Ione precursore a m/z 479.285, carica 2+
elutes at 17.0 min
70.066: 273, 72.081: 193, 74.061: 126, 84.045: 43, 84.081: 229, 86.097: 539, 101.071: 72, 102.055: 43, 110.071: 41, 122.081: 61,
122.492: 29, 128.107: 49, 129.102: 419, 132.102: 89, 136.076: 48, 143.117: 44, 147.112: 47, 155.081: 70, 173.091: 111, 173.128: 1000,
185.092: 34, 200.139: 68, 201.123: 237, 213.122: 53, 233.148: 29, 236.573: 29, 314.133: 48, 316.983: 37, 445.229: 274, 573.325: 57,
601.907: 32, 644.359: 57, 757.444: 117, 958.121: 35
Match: TVIAKPSEL
Confidence: 0.99
Modifications: none
Elemental formula: C43H76N10O14
Explained intensity: 74%
Backbone bonds with an ion: 5 of 8
Protein: 2-aminomuconic semialdehyde dehydrogenase (ALDH8A1, Q9H2A2)
Organism: Homo sapiens
Observed mass: 956.555 Da
Peak annotations:
ion	m/z
Imm-P	70.066
Imm-V	72.081
a_1	74.061
Imm-E-H2O	84.045
Imm-K-NH3	84.081
Imm-L/I	86.097
Imm-E	102.055
y_1	132.102
a_2	173.128
int PS	185.092
int AK	200.139
b_2	201.123
int PSE	314.133
y_4	445.229
y_5	573.325
y_6	644.359
y_7	757.444

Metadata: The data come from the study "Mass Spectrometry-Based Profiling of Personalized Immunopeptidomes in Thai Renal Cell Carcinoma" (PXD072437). Sample from Homo sapiens. Recorded for this sample: material: kidney tumour tissue; clinical group: renal cell carcinoma; extract: HLA class I immunopeptides (W6/32 immunoprecipitation); fraction: 1. Digestion protocol: none (no protease). What were the spectra measured on? Q Exactive HF.